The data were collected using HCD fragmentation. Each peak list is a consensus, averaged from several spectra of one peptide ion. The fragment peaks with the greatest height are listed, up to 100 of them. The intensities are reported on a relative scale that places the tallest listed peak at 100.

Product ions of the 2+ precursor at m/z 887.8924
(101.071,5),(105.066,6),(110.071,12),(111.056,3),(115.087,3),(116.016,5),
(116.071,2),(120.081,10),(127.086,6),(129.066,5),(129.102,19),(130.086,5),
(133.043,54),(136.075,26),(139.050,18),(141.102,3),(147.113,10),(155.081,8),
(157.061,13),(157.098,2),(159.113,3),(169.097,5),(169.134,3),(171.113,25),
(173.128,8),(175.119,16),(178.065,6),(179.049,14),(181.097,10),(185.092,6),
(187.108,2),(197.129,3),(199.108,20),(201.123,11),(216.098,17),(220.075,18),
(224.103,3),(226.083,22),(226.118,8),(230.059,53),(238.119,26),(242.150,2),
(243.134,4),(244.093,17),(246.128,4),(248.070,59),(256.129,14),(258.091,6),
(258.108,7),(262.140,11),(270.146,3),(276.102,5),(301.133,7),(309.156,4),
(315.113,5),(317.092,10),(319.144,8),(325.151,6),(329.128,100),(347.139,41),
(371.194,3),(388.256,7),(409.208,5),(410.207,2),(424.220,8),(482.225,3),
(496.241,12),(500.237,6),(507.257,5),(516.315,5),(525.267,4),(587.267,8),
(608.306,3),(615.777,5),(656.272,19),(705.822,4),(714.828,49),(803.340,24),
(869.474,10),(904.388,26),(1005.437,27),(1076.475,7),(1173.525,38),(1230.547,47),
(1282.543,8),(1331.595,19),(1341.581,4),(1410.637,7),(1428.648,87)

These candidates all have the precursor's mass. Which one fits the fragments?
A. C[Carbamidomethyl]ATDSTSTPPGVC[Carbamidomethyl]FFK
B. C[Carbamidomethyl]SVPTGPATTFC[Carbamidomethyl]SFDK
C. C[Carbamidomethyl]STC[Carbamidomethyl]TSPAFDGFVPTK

B, C[Carbamidomethyl]SVPTGPATTFC[Carbamidomethyl]SFDK.

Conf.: almost certain
Peaks accounted for: 120.081 immonium F; 127.086 int. GP-28; 129.102 y1-18; 130.086 y1-17; 133.043 a1; 141.102 int. PA-28; 147.113 y1; 155.081 int. GP; 159.113 int. SV-28; 169.097 int. PA; 169.134 int. VP-28; 171.113 int. PT-28; 181.097 int. PT-18; 187.108 int. SV; 197.129 int. VP; 199.108 int. PT; 220.075 a2; 226.118 int. GPA; 230.059 b2-18; 238.119 int. PTG-18; 248.070 b2; 256.129 int. PTG; 262.140 y2; 270.146 int. PAT; 319.144 a3; 329.128 b3-18; 347.139 b3; 371.194 int. PATT; 409.208 y3; 410.207 y3 isotope; 424.220 int. PTGPA; 496.241 y4; 525.267 int. PTGPAT; 587.267 y10^2+; 615.777 y11^2+; 656.272 y5; 705.822 y13-18^2+; 714.828 y13^2+; 803.340 y6; 904.388 y7; 1005.437 y8; 1076.475 y9; 1173.525 y10; 1230.547 y11; 1331.595 y12; 1410.637 y13-18; 1428.648 y13